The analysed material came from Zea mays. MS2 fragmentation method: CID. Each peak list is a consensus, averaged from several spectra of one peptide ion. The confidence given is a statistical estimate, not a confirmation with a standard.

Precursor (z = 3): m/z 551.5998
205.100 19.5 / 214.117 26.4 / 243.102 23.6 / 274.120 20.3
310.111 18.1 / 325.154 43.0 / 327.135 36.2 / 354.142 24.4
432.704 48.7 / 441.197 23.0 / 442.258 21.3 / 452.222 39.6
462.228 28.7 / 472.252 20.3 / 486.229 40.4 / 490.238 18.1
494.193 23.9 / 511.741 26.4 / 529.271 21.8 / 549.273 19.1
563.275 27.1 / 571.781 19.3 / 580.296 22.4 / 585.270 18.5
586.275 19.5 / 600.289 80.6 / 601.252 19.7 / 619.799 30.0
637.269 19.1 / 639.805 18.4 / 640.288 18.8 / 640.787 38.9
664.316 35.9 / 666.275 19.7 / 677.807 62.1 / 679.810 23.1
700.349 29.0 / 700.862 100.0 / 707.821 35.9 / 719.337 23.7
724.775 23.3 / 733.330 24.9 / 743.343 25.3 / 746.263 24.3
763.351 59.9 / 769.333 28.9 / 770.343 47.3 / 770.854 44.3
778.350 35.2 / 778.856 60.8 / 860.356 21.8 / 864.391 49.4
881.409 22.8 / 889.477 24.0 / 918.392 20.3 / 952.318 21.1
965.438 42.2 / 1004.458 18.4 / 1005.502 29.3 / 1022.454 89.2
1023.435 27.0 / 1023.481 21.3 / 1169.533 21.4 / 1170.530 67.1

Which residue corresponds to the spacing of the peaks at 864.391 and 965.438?
The spacing comes out at 101.047. That corresponds to threonine (T), residue mass 101.048.

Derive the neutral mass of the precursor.
1651.778 Da [(m/z − 1.00728) × 3].

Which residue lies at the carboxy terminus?
Lysine (K).

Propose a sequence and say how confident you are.
LGQGQFGTTYHC(cam)VGK
Reliability: 99%

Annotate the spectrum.
1022.45: y9 | 600.29: y5 | 677.81: y12^2 | 763.35: y6 | 864.39: y7 | 432.70: y7^2 | 770.34: y14^2 | 770.85: y14^2 iso1 | 965.44: y8 | 640.79: y11-17^2 | 511.74: y9^2 | 733.33: y13-17^2 | 243.10: int(GQG) | 1169.53: y10 | 640.29: y11-18^2 | 585.27: y10^2 | 1004.46: y9-18